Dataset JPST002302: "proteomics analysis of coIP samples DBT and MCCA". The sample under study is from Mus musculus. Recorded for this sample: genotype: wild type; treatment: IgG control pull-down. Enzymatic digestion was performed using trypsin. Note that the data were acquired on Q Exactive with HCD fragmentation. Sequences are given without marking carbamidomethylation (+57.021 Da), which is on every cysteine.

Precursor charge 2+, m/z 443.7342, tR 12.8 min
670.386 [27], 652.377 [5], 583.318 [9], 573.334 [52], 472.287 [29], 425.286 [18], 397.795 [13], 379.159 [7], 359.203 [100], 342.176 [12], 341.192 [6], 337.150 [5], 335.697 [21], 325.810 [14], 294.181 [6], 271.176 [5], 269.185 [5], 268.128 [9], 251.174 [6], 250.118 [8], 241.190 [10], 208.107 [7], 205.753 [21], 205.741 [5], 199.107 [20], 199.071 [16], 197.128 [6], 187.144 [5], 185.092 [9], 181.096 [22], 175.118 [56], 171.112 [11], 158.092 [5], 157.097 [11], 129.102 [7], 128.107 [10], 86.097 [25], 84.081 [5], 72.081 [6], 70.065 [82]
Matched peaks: 175.118 is y1, 359.203 is y3, 472.287 is y4, 573.334 is y5, 670.386 is y6, 335.697 is y6^2+, 158.092 is y1-NH3, 341.192 is y3-H2O, 342.176 is y3-NH3, 652.377 is y6-H2O, 199.071 is b2-H2O, 157.097 is internal SP-CO, 171.112 is internal PT-CO, 181.096 is internal PT-H2O, 185.092 is internal SP, 199.107 is internal PT, 70.065 is immonium P, 86.097 is immonium L/I
Candidate peptides:
1) (+42.01)-SSPTIPSR | confident
Chemical formula: C37H63N11O14 | Error: -2.0 ppm | Intensity explained: 73% | Bonds covered: 5 of 7 | Protein: Cytochrome b-c1 complex subunit 9 (Uqcr10, Q8R1I1) | Location: 2-9 | Taxon: Mus musculus